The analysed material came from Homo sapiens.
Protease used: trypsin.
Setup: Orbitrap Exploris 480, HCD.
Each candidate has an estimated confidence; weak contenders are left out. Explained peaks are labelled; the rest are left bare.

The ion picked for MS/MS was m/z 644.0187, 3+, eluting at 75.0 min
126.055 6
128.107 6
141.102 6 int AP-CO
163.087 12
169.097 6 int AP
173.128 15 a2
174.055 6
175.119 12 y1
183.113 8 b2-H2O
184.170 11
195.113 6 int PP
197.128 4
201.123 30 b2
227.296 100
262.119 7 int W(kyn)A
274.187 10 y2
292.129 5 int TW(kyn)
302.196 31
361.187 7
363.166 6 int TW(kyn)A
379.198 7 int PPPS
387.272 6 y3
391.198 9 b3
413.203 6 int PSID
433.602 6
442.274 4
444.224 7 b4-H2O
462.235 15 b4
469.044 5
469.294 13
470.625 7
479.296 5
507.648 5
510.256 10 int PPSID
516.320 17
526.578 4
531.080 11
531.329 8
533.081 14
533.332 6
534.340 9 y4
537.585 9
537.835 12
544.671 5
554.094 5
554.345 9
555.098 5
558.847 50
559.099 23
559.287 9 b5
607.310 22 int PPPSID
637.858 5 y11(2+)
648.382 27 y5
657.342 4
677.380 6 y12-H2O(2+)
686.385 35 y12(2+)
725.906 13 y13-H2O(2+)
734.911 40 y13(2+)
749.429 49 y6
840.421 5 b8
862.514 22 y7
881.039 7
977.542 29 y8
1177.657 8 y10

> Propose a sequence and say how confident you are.
#1 VTW(kyn)APPPSIDLTNFLVR 0.90

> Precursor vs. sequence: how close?
A theoretical m/z of 644.0193 puts the error at -0.9 ppm.

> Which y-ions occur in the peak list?
y1, y2, y3, y4, y5, y6, y7, y8, y10, y11, y12 and y13.

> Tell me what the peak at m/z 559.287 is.
The signal at m/z 559.287 is annotated b5: the first 5 residues (VTWAP), charge 1+.